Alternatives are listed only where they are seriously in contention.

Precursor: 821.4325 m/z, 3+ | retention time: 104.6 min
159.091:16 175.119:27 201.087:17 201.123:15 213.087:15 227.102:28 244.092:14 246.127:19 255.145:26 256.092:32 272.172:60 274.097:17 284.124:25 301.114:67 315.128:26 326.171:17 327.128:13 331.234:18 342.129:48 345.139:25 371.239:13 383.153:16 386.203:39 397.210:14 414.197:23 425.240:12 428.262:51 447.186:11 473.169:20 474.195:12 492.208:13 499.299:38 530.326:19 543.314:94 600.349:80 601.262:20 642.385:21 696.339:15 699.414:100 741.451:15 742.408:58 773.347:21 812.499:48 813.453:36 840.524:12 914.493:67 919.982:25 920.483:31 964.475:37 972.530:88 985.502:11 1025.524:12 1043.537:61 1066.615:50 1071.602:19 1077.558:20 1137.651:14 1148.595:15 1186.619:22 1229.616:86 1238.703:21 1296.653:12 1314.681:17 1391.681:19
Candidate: LKGTQSYADIAGADVC[Carbamidomethyl]IVTAGVPR
Probability: 90%
Formula: C106H176N30O35S; Calculated mass: 2461.2635 Da; Precursor error: +4.9 ppm; Bond coverage: 14 of 23; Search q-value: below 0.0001; Observed mass: 2461.276 Da
Peak annotations:
159.091 16 ?
175.119 27 y1
201.087 17 ?
201.123 15 ?
213.087 15 ?
227.102 28 ?
244.092 14 internal GAD
246.127 19 ?
255.145 26 y2-NH3
256.092 32 ?
272.172 60 y2
274.097 17 ?
284.124 25 ?
301.114 67 ?
315.128 26 internal AGAD
326.171 17 ?
327.128 13 ?
331.234 18 ?
342.129 48 ?
345.139 25 ?
371.239 13 y3
383.153 16 ?
386.203 39 ?
397.210 14 ?
414.197 23 ?
425.240 12 ?
428.262 51 y4
447.186 11 ?
473.169 20 ?
474.195 12 ?
492.208 13 ?
499.299 38 y5
530.326 19 ?
543.314 94 ?
600.349 80 y6
601.262 20 ?
642.385 21 ?
696.339 15 b14++
699.414 100 y7
741.451 15 ?
742.408 58 ?
773.347 21 ?
812.499 48 y8
813.453 36 ?
840.524 12 ?
914.493 67 ?
919.982 25 ?
920.483 31 ?
964.475 37 b9
972.530 88 y9
985.502 11 ?
1025.524 12 ?
1043.537 61 ?
1066.615 50 ?
1071.602 19 y10
1077.558 20 b10
1137.651 14 ?
1148.595 15 b11
1186.619 22 y11
1229.616 86 ?
1238.703 21 ?
1296.653 12 ?
1314.681 17 y13
1391.681 19 b14
Likely co-fragmented peptide: GSEAFMPEDMKTAPEVVVPDALK (3+), giving y3 331.234, b4 345.139, b5 492.208, y5 543.314, y6 642.385, y7 741.451, y8 840.524, y10 1066.615, y11 1137.651, y12 1238.703

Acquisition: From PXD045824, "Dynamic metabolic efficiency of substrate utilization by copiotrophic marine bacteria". Species listed for the study: Alteromonas macleodii and Ruegeria pomeroyi DSS-3. The digesting enzyme was trypsin. Run on Orbitrap Fusion.